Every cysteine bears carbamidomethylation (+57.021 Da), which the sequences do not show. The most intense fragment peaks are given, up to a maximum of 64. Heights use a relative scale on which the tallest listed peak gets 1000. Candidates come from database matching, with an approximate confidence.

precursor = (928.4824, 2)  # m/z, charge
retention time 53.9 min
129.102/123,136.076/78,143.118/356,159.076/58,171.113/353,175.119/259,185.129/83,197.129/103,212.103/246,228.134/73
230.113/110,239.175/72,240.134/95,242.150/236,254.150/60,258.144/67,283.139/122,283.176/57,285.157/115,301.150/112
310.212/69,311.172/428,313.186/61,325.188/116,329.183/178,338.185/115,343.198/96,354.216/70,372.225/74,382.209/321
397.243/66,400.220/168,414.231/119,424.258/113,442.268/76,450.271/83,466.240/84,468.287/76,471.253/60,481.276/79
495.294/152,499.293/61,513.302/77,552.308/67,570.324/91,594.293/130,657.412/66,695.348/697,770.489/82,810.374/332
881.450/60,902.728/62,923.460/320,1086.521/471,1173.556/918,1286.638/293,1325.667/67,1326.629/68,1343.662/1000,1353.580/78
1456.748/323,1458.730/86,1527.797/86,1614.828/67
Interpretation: AVASALGLSYLDTGAQYR
How sure: 99%
Alternative assignments: nothing close
Calculated mass: 1854.9476 Da | Cleavages seen: 14 of 17 | From protein: Cytidylate kinase (cmk, A0ABY6I2Z1) | Taxon: Streptomyces peucetius
Assignments:
* 136.076 = imm. Y
* 143.118 = a(2)
* 159.076 = int. AS
* 171.113 = b(2)
* 175.119 = y(1)
* 185.129 = int. AL
* 212.103 = int. ASA-H2O
* 230.113 = int. ASA
* 240.134 = int. VAS-H2O
* 242.150 = b(3)
* 258.144 = int. VAS
* 311.172 = b(4)-H2O
* 329.183 = b(4)
* 338.185 = y(2)
* 343.198 = int. ASAL
* 372.225 = a(5)
* 382.209 = b(5)-H2O
* 400.220 = b(5)
* 466.240 = y(3)
* 495.294 = b(6)-H2O
* 513.302 = b(6)
* 570.324 = b(7)
* 695.348 = y(6)
* 810.374 = y(7)
* 923.460 = y(8)
* 1086.521 = y(9)
* 1173.556 = y(10)
* 1286.638 = y(11)
* 1326.629 = y(12)-NH3
* 1343.662 = y(12)
* 1456.748 = y(13)
* 1527.797 = y(14)
* 1614.828 = y(15)

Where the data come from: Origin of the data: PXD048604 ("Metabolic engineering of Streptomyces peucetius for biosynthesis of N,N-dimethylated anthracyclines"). In terms of species, the sample is from Streptomyces peucetius subsp. caesius. Proteins were digested with trypsin. Measured on Q Exactive HF (HCD).